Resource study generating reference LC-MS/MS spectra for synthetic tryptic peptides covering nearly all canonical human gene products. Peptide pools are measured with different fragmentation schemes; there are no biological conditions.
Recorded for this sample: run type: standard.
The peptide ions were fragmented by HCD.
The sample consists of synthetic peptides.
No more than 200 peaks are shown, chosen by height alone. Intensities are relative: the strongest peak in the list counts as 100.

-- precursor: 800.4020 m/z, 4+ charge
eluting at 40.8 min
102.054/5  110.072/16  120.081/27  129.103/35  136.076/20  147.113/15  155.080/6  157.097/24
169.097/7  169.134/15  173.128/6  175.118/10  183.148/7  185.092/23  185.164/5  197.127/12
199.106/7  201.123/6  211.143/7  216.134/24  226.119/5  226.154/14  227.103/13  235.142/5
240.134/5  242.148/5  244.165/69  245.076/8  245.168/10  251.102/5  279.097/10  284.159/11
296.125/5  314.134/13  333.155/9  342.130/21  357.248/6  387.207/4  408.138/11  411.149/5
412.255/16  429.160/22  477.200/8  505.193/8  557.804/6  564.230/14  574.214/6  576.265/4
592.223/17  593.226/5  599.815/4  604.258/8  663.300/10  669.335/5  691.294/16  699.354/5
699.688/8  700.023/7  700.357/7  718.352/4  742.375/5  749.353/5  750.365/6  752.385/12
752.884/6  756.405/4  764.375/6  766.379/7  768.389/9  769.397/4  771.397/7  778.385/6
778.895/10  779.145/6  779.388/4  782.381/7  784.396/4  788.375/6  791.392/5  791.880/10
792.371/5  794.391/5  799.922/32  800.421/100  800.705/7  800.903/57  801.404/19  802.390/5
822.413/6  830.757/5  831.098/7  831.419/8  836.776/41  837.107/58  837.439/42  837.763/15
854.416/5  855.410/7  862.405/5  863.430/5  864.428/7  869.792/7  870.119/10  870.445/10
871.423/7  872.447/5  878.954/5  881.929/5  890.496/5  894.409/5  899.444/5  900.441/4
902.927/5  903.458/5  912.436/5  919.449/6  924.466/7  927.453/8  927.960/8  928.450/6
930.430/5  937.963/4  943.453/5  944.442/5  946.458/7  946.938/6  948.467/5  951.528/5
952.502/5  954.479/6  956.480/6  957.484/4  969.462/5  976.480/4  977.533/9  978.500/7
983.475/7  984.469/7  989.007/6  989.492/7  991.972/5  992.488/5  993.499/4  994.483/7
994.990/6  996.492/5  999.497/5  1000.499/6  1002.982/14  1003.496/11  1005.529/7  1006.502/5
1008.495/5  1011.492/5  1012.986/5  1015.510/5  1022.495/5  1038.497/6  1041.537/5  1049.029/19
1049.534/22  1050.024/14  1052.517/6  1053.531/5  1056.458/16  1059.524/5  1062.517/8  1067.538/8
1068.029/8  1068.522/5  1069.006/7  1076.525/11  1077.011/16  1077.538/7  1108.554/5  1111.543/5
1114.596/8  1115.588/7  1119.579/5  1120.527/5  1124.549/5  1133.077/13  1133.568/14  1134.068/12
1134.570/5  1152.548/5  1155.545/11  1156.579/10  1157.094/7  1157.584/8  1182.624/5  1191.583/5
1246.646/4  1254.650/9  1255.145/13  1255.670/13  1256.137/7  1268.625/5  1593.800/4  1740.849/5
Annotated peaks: 102.05 (immonium E); 110.07 (immonium H); 120.08 (immonium F); 129.10 (y1-H2O); 136.08 (immonium Y); 147.11 (y1); 157.10 (a2); 185.09 (b2); 226.15 (y2-H2O); 244.17 (y2); 245.17 (y2 isotope); 284.16 (internal PVS); 296.13 (b3-H2O); 314.13 (b3); 342.13 (internal PED); 357.25 (y3); 408.14 (internal EDY); 411.15 (b4-H2O); 412.26 (internal PVSK); 429.16 (b4); 505.19 (internal PEDY); 557.80 (y9(2+)); 564.23 (a5); 574.21 (b5-H2O); 592.22 (b5); 593.23 (b5 isotope); 604.26 (internal PEDYV); 663.30 (a6); 691.29 (b6); 699.69 (y18(3+)); 700.02 (y18(3+) isotope); 700.36 (y18(3+) 2nd isotope); 742.38 (y19(3+)); 771.40 (y20(3+)); 836.78 (y22(3+)); 837.11 (y22(3+) isotope); 837.44 (y22(3+) 2nd isotope); 869.79 (y23(3+)); 870.12 (y23(3+) isotope); 878.95 (y15(2+)); 927.45 (y16-H2O(2+)); 927.96 (y16-H2O(2+) isotope); 977.53 (y8); 991.97 (y17-NH3(2+)); 1000.50 (y17(2+)); 1049.03 (y18(2+)); 1049.53 (y18(2+) isotope); 1114.60 (y9); 1156.58 (y20(2+)); 1254.65 (y22(2+)); 1255.15 (y22(2+) isotope)
Leading candidate: SPEDYVPVSKPQDKNNASQHSWSLFLPK (90%)
PTMs: none
Chemical formula: C144H216N38O45
Precursor error: +0.2 ppm
Order not fixed by the main ion series: S1-P2, P7-V8, Q12-D13, K14-Q19, S21-F25